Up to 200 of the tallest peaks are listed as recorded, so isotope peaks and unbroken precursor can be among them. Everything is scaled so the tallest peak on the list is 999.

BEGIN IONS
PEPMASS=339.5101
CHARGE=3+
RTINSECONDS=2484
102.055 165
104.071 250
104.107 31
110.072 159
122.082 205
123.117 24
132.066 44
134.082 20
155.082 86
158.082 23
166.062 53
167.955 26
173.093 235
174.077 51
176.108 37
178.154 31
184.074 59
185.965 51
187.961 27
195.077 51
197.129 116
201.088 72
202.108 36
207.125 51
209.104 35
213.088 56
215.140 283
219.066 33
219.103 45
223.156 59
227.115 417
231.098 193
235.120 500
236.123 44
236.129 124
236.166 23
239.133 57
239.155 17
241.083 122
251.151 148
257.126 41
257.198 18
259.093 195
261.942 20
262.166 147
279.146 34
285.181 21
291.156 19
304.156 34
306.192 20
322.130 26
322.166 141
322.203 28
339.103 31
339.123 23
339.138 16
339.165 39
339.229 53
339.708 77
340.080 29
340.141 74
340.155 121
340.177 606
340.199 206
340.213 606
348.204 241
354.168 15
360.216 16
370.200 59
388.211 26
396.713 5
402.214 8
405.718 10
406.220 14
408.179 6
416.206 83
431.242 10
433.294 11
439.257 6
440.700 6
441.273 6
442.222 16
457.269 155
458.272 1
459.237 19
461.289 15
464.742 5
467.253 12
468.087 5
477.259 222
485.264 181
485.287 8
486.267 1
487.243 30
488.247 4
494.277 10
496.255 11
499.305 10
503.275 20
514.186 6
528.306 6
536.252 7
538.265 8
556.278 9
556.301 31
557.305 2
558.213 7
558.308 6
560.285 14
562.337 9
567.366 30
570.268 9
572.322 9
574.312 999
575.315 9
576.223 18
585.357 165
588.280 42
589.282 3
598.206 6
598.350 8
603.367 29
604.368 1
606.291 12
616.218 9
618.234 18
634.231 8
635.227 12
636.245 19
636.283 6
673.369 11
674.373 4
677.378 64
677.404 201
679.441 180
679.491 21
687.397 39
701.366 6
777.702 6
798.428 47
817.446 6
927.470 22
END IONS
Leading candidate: AEELPHIHA, probability 99%
PTMs: none | Chemical formula: C45H69N13O14 | Matched intensity: 29% | Backbone bonds with an ion: 6 of 8 | Species: Homo sapiens
Ion assignments: {"102.055": "imm(E)", "110.072": "imm(H)", "173.093": "a2", "201.088": "b2", "209.104": "y2-H2O", "227.115": "y2", "239.133": "y4²⁺", "348.204": "LPH internal", "388.211": "HIH internal", "461.289": "LPHI internal", "477.259": "y4", "485.264": "PHIH internal", "486.267": "PHIH internal iso1", "574.312": "y5", "575.315": "y5 iso1", "687.397": "y6", "798.428": "y7-H2O", "927.470": "b8"}

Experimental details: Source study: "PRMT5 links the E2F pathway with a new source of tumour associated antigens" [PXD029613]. organism=Homo sapiens. Recorded for this sample: strain: HCT116; material: colon cancer cells. Digestion protocol: none (no protease). Data acquired on Orbitrap Fusion Lumos.